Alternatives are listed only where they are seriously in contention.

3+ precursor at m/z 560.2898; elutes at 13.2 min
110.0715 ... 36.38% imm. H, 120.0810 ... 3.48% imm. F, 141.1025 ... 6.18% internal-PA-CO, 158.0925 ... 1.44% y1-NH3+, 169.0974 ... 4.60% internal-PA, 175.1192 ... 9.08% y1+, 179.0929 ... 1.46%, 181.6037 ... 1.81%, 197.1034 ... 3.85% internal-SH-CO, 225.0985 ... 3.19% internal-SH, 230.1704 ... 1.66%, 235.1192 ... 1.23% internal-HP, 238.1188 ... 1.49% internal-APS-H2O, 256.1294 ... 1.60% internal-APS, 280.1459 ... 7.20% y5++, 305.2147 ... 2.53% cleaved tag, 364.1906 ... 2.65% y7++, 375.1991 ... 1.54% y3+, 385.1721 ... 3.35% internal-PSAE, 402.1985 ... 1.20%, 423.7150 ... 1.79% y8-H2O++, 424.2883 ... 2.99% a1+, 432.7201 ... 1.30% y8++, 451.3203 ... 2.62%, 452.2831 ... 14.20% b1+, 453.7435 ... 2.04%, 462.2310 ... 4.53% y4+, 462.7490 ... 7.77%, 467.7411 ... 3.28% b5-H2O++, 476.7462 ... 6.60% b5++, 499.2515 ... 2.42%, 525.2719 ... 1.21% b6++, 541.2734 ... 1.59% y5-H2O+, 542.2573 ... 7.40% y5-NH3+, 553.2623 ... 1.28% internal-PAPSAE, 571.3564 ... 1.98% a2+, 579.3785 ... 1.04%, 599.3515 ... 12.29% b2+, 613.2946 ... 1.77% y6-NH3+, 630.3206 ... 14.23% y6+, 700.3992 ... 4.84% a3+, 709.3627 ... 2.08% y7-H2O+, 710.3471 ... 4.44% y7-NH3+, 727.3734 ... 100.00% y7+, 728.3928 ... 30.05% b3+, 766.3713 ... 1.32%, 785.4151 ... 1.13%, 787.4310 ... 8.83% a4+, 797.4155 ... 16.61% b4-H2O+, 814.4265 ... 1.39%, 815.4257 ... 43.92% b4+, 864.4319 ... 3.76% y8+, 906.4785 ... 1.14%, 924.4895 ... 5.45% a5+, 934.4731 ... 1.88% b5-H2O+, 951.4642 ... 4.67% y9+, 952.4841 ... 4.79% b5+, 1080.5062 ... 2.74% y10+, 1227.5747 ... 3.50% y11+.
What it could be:
#1 (+304.21)-FFESHPAPSAER | high, 99%
Elemental formula: C70[13C]7H112N18[15N]2O22; Theoretical neutral mass: 1677.8436 Da; Mass error: +2.4 ppm; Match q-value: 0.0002; Protein: Puromycin-sensitive aminopeptidase (Npepps, Q11011); Position in protein: 872-883; Neutral mass: 1677.848 Da

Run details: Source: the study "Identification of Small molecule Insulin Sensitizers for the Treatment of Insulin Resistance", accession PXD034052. Taxon: Mus musculus. The study develops a luminescence-based high-throughput assay for GLUT4 translocation and identifies a small-molecule insulin sensitizer that acts through Unc119 proteins, independently of PPAR. Proteomics samples were TMTpro 16-plex labelled, pooled and fractionated, so each run holds a mix of conditions. Sample conditions: multiplex: pooled TMTpro-16plex channels of mixed experimental conditions. Enzymatic digestion was performed using trypsin. Acquired on Orbitrap Eclipse with HCD.